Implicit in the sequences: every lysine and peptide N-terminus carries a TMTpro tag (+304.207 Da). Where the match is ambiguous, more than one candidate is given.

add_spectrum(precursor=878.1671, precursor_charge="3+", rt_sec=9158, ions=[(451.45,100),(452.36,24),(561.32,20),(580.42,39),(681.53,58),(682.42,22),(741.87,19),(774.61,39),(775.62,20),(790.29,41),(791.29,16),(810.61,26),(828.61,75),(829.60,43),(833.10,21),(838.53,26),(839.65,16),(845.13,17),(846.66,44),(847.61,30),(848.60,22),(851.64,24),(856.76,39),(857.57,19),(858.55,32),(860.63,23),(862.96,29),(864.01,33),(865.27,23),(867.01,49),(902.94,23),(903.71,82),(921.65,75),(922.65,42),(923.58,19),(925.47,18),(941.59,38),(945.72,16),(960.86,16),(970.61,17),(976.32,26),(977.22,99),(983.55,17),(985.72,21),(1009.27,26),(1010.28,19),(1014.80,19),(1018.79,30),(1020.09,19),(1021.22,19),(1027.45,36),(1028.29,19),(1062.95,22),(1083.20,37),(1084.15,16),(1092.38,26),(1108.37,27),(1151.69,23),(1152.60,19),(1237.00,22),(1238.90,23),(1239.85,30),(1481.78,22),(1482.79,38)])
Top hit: GLLSVFPADYNPLLFTEK
ID confidence: very high, 99%
Formula: C113[13C]14H196N22[15N]4O33; Calculated monoisotopic mass: 2631.4809 Da; Precursor error: -0.6 ppm; Intensity explained: 44%; Backbone bonds with an ion: 10 of 17; Taxon: Homo sapiens; Stretches of unproven order: G1-V5, A8-N11
Ions assigned: 451.45 y1, 580.42 y2, 681.53 y3, 828.61 y4, 941.59 y5, 1151.69 y7, 856.76 y12++, 774.61 b5, 921.65 b6, 1018.79 b7, 1481.78 b11, 790.29 b12++, 846.66 b13++, 1027.45 b16++, 810.61 y4-H2O, 970.61 y14-H2O++, 452.36 y1 iso1, 682.42 y3 iso1, 775.62 b5 iso1, 829.60 y4 iso1, 922.65 b6 iso1, 1152.60 y7 iso1

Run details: Species: Homo sapiens. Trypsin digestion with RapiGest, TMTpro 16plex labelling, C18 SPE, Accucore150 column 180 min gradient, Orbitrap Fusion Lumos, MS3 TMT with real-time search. Recorded for this sample: strain: HEK293T; material: cultured cells; extract: AHA-labelled newly synthesized proteins, streptavidin enrichment. Proteins were proteolysed with trypsin. The mass spectrometer used was Orbitrap Fusion Lumos, with CID as the fragmentation method. Fragment tolerance: 0.5 m/z.